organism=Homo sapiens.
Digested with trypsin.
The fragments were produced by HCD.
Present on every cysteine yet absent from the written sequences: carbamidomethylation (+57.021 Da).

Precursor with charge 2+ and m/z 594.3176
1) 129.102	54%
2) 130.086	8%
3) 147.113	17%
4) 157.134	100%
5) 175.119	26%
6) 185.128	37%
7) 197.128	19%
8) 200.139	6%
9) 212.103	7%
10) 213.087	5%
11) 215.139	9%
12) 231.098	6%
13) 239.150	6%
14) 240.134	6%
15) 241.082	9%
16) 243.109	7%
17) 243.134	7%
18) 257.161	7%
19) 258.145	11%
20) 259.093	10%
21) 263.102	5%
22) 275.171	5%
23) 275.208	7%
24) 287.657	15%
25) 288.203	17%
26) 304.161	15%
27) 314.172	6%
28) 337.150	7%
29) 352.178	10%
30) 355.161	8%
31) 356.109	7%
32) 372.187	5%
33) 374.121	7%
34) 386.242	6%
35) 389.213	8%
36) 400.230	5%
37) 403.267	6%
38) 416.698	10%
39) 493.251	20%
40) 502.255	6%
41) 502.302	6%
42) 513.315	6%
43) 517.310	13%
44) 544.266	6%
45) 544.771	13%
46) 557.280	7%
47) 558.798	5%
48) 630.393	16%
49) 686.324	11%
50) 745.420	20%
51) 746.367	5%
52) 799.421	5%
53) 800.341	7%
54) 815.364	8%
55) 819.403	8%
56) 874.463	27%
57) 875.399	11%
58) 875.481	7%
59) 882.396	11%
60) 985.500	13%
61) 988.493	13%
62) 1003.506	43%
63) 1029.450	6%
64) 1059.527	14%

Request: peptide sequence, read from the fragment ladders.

For precursor m/z 594.3176 and charge 2+: neutral mass 1186.621 Da.

y ions read from the C-terminal end; the starting point is water plus a proton (19.018):
y1 147.113: +128.095 = K
y2 275.208: +128.095 = K
y3 403.267: +128.059 = Q
y4 517.310: +114.043 = N
y5 630.393: +113.083 = L/I
y6 745.420: +115.027 = D
y7 874.463: +129.043 = E
y8 1003.506: +129.043 = E
The whole peptide (MH+) lies 184.12 above the last y ion, matching perhaps A + L/I (order unknown)

Beginning at a proton (1.007), read the b ions from the N-terminus:
b2 185.128: +184.121 = perhaps A + L/I (order unknown)
b3 314.172: +129.044 = E

Reading, N- to C-terminus: [184.121]EEDLNQKK (unresolved stretches are given as masses). I and L are not distinguished.

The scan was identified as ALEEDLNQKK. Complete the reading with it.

- AL: calculated 184.121, observed 184.121
The peptide's calculated mass is 1186.619 Da.

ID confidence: 99%
Peak identities: a2 157.134, y1-18 129.102, y8 1003.506, b2 185.128, y7 874.463, y8-18^2 493.251, y6 745.420, y1 147.113, y5 630.393, y4 517.310, y8-18 985.500, internal EE 259.093, internal EE-18 241.082, internal LE-28 215.139, y1-17 130.086, internal EED 374.121, internal NQ 243.109, y2 275.208, internal LE 243.134, internal EED-18 356.109, internal QK 257.161, y3-17 386.242, internal EE-28 231.098, b3 314.172, y8^2 502.255, y3 403.267, y9^2 558.798